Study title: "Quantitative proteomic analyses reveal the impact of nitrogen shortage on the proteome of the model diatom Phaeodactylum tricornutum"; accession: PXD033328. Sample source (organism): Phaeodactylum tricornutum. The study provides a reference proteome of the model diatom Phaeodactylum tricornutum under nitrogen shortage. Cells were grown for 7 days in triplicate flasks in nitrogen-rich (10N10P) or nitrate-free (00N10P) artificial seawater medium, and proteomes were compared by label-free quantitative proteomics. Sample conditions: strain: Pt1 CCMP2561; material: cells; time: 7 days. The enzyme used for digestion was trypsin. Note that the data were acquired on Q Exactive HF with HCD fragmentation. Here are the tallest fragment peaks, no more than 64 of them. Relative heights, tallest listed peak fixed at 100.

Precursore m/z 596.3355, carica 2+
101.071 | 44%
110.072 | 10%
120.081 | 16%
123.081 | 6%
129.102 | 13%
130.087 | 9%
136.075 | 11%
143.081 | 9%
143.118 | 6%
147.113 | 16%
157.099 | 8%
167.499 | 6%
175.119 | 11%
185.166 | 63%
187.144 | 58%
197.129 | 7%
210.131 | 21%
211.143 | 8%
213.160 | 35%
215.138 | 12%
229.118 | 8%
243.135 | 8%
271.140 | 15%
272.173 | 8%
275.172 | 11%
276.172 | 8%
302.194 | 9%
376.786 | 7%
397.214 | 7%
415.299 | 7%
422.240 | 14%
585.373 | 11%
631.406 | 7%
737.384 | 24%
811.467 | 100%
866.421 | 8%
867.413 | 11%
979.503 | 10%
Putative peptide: VLLESEVFGAK
Est. probability: 99%
Mods: none; Theoretical neutral mass: 1190.6547 Da; Precursor mass error: +1.5 ppm; Protein: ATP synthase subunit b, chloroplastic (atpF, A0T0E9); Location: 102-112; Precursor neutral mass: 1190.656 Da; Stretches of unproven order: V1-L2, S5-V7, G9-A10
Peak annotations:
ion	m/z
a2	185.17
b2	213.16
y7	737.38
y1	147.11
immonium F	120.08
y4	422.24
y1-H2O	129.10
y3	275.17
y9	979.50
y1-NH3	130.09
y8	866.42